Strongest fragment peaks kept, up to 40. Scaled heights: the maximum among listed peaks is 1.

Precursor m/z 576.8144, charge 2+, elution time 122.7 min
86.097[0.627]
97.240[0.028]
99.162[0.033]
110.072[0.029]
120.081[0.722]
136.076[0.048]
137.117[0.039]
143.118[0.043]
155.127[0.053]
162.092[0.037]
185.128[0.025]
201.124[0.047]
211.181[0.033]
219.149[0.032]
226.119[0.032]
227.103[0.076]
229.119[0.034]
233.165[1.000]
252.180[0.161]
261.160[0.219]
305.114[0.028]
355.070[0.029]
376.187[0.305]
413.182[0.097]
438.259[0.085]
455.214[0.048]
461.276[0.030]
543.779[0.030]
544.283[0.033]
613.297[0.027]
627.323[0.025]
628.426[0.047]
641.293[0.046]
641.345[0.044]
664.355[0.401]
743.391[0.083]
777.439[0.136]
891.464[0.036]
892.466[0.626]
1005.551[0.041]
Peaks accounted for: [(155.127, "y1 +K[+8.0142]"), (252.180, "y2 +P"), (438.259, "y3 +W"), (664.355, "y5 +PE"), (777.439, "y6 +L"), (892.466, "y7 +D"), (1005.551, "y8 +I"), (261.160, "b2 +FI"), (376.187, "b3 +D"), (137.117, "y1-H2O"), (233.165, "a2"), (201.124, "internal ID-CO"), (227.103, "internal PE"), (229.119, "internal ID"), (413.182, "internal PEW"), (455.214, "internal DLPE"), (86.097, "imm(L/I)"), (120.081, "imm(F)")]
Best hit: FIDLPEWPK[+8.0142]
Confidence: near certain
Also possible: none
Chemical formula: C51[13C]6H81N9[15N]2O14
Calculated mass: 1151.6106 Da
Error: +3.1 ppm
Intensity explained: 86%
Bonds covered: 7 of 8
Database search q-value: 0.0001
Order taken from the database: P5-E6

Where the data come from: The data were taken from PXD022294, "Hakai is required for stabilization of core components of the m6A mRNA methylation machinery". The sample is from Drosophila melanogaster. The sample: strain: S2R+; material: cells; silac mix: Hakai knockdown (heavy) vs lacZ control knockdown (light), forward. Cleavage enzyme: trypsin. Instrument used: Q Exactive Plus. Fragmentation used: HCD.